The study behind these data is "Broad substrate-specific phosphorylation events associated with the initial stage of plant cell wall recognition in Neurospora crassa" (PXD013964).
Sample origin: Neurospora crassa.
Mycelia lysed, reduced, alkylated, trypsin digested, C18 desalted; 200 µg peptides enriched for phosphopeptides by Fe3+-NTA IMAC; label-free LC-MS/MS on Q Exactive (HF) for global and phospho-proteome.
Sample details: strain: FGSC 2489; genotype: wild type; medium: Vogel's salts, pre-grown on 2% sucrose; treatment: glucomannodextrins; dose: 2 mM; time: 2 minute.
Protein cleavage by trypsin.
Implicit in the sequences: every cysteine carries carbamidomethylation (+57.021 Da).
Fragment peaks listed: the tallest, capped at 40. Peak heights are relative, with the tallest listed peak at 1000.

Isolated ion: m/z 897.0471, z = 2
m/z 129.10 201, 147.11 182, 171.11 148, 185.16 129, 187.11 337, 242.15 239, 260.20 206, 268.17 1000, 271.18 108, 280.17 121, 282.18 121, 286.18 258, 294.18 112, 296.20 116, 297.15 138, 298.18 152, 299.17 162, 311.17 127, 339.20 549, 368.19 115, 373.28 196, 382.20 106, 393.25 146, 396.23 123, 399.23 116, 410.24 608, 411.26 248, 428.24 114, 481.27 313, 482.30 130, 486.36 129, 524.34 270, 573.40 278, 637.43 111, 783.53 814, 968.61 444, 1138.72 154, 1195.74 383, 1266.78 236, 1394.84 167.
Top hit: VSVLGAAGGIGQPLSLLLK
Est. probability: 0.99
Other candidates: none close
Chemical formula: C82H145N21O23 | Precursor mass error: -1.4 ppm | Intensity explained: 73% | Cleavages seen: 13 of 18 | Protein match: Malate dehydrogenase (tca-15, Q7S1D6) | Protein positions: 22-40 | Species: Neurospora crassa | Order taken from the database: V1-S2, G5-A6, G9-I10, G11-Q12, P13-L14
Peak annotations:
m/z 129.10 201 = y1-H2O, 147.11 182 = y1, 171.11 148 = internal LG, 185.16 129 = unassigned, 187.11 337 = b2, 242.15 239 = internal LGA, 260.20 206 = y2, 268.17 1000 = b3-H2O, 271.18 108 = unassigned, 280.17 121 = internal PLS-H2O, 282.18 121 = unassigned, 286.18 258 = b3, 294.18 112 = unassigned, 296.20 116 = unassigned, 297.15 138 = unassigned, 298.18 152 = internal PLS, 299.17 162 = internal IGQ, 311.17 127 = unassigned, 339.20 549 = internal QPL, 368.19 115 = unassigned, 373.28 196 = y3, 382.20 106 = unassigned, 393.25 146 = unassigned, 396.23 123 = internal IGQP, 399.23 116 = unassigned, 410.24 608 = unassigned, 411.26 248 = internal PLSL, 428.24 114 = unassigned, 481.27 313 = unassigned, 482.30 130 = unassigned, 486.36 129 = y4, 524.34 270 = internal PLSLL, 573.40 278 = y5, 637.43 111 = unassigned, 783.53 814 = y7, 968.61 444 = y9, 1138.72 154 = y11, 1195.74 383 = y12, 1266.78 236 = y13, 1394.84 167 = y15.